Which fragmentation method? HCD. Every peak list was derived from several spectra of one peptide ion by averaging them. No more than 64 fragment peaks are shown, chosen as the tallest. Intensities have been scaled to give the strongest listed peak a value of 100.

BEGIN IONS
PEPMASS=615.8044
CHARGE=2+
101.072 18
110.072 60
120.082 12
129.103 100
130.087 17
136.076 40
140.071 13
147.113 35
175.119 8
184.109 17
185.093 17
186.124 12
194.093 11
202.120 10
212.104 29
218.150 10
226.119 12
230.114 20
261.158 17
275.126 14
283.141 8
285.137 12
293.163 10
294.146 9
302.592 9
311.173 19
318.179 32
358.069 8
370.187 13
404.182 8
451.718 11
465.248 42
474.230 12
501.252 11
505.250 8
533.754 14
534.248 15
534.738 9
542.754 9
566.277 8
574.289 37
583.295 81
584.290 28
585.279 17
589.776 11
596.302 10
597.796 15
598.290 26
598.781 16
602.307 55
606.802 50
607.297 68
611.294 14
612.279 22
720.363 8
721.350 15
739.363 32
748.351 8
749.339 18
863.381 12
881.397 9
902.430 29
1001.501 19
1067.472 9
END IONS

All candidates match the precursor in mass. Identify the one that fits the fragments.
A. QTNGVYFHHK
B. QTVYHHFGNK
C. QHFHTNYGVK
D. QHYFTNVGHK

B = QTVYHHFGNK. The counts of b and y ions that match are 6 for A, 13 for B, 2 for C and 3 for D.

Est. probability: 99%
Matched peaks: 101.072 a1; 110.072 immonium H; 120.082 immonium F; 129.103 y1-H2O; 130.087 y1-NH3; 136.076 immonium Y; 147.113 y1; 202.120 a2; 212.104 b2-H2O; 230.114 b2; 261.158 y2; 275.126 internal HH; 285.137 internal HF; 311.173 b3-H2O; 318.179 y3; 370.187 y6 2+; 451.718 y7 2+; 465.248 y4; 501.252 y8 2+; 533.754 b9-H2O 2+; 534.248 b9-H2O 2+ isotope; 542.754 b9 2+; 585.279 y5-NH3; 602.307 y5; 606.802 parent-H2O 2+; 607.297 parent-NH3 2+; 611.294 b5-H2O; 612.279 b5-NH3; 739.363 y6; 748.351 b6-H2O; 749.339 b6-NH3; 902.430 y7; 1001.501 y8; 1067.472 b9-NH3